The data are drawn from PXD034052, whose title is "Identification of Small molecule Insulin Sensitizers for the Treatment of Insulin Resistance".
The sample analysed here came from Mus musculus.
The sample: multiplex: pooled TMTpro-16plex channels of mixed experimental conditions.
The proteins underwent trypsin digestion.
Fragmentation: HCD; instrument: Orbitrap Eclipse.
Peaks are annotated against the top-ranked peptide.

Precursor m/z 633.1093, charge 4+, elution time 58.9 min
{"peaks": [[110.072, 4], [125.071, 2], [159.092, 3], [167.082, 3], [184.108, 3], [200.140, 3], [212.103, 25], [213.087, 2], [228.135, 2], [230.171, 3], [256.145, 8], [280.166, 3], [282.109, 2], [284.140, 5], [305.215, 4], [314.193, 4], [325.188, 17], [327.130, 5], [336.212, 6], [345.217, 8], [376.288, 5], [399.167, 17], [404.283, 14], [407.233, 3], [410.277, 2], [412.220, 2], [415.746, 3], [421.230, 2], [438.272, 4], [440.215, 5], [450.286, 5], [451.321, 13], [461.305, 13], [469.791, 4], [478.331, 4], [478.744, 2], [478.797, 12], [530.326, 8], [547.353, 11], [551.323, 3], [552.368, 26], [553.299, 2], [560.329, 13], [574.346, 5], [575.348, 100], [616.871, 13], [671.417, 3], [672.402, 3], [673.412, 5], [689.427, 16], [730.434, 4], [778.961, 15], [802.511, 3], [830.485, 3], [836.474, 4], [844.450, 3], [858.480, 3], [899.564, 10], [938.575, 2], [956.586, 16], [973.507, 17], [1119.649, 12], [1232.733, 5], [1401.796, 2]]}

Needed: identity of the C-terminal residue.
K, lysine.

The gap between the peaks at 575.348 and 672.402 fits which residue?
The gap is 97.054, which matches proline (P), residue mass 97.053.

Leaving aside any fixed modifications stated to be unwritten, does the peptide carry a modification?
Yes. To be listed: a TMTpro tag on the N-terminus and a TMTpro tag on K17.

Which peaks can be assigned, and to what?
y1 +K(+304.21) = 451.321 | y2 +T = 552.368 | y3 +H = 689.427 | y3++ = 345.217 | y4 +L = 802.511 | y5 +P = 899.564 | y5++ = 450.286 | y6 +G = 956.586 | y6++ = 478.797 | y7 +Y = 1119.649 | y7++ = 560.329 | y8 +L = 1232.733 | y8++ = 616.871 | y9++ +I = 673.412 | y10++ +N = 730.434 | y11++ +P = 778.961 | y12++ +D = 836.474 | b1 +(+304.21)-V = 404.283 | b2 +G = 461.305 | b3 +N = 575.348 | b4 +P = 672.402 | b5 +W = 858.480 | b6 +D = 973.507 | y3-H2O = 671.417 | y3-H2O++ = 336.212 | y6-H2O = 938.575 | y6-H2O++ = 469.791 | y7-H2O++ = 551.323 | a1 = 376.288 | a3 = 547.353 | a5 = 830.485 | internal-NP-CO = 184.108 | internal-NI-CO = 200.140 | internal-NP = 212.103 | internal-DP = 213.087 | internal-NI = 228.135 | internal-PW-CO = 256.145 | internal-PW = 284.140 | internal-PNI = 325.188 | internal-DPN = 327.130 | internal-PWD = 399.167 | internal-PNIL = 438.272 | internal-DPNI = 440.215 | imm(H) = 110.072 | imm(W) = 159.092 | whole tag = 305.215

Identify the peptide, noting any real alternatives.
1. (+304.21)-VGNPWDPNILYGPLHTK(+304.21): 99%